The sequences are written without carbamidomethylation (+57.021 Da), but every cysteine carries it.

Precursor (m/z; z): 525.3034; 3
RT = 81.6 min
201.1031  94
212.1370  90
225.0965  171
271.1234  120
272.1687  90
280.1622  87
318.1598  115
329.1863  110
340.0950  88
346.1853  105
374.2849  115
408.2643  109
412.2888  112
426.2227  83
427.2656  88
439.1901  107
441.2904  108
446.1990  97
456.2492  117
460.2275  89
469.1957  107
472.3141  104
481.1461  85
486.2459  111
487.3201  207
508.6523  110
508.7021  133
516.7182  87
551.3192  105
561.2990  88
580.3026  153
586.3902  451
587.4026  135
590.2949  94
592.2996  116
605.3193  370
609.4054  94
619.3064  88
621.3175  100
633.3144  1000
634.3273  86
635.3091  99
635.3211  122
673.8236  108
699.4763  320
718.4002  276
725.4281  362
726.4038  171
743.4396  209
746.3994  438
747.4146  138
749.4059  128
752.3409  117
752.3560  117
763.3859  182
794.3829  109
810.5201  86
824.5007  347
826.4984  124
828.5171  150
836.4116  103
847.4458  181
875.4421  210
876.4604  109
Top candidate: MRPTFLEIVNLLK, 0.99
Mods: none | Formula: C73H124N18O18S | Precursor error: -11.3 ppm | Share of listed intensity explained: 38% | Bonds covered: 6 of 12 | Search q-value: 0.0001 | Source protein: Insulin receptor (INSR, P06213) | Protein positions: 1279-1291 | Protein's organism: Homo sapiens
What each peak is:
  633.3144 b5
  586.3902 y5
  746.3994 b6
  605.3193 a5
  699.4763 y6
  718.4002 a6
  875.4421 b7
  487.3201 y4
  847.4458 a7
  828.5171 y7
  271.1234 b2-NH3
  486.2459 b4

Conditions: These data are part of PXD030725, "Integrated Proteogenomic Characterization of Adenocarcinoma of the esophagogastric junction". The material is from Homo sapiens. Recorded for this sample: material: esophagogastric junction tissue. Digestion: trypsin. The mass spectrometer used for acquisition was autoflex.